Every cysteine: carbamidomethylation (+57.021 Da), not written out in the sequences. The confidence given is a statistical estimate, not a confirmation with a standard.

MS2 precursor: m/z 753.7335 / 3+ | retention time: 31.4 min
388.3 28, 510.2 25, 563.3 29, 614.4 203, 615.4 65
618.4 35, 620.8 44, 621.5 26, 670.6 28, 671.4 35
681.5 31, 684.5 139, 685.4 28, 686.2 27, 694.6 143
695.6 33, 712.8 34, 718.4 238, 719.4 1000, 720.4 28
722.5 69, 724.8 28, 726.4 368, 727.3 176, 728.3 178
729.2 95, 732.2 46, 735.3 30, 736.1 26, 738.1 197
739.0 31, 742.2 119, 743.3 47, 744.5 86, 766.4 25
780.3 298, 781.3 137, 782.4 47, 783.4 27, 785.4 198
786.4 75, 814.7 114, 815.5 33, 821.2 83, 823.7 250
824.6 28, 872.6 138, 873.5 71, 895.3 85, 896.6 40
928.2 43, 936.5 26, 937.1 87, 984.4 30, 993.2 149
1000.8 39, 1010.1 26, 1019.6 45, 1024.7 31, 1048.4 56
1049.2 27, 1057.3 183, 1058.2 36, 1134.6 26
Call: KLPLGSVSELTDFSGNPELQK
Posterior probability: 99%
Calculated mass: 2258.1794 Da; Error: -0.3 ppm; Matched intensity: 38%; Backbone bonds with an ion: 9 of 20; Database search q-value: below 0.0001; Measured neutral mass: 2258.179 Da; Residues the ladder does not order: K1-L10, P17-E18, Q20-K21
Peaks accounted for:
388.3 → y3
563.3 → b11++
614.4 → y5
615.4 → y5 isotope
618.4 → y11++
620.8 → b12++
694.6 → b13++
728.3 → y6
729.2 → y6 isotope
738.1 → b14++
766.4 → b15++
785.4 → y7
786.4 → y7 isotope
814.7 → b16-H2O++
823.7 → b16++ or y15-H2O++
872.6 → y8
873.5 → y8 isotope
993.2 → b19++
1019.6 → y9
1024.7 → b10
1057.3 → b20++ or y20-H2O++
1134.6 → y10

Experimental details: The sample was taken from Eubacterium limosum. The sample: strain: ATCC 8486; material: cells; medium: defined medium with 50 mM proline betaine; treatment: growth substrate proline betaine. The digest was prepared with trypsin. Instrument = Orbitrap Fusion. Fragments were measured at unit resolution, so match them within 0.5 m/z.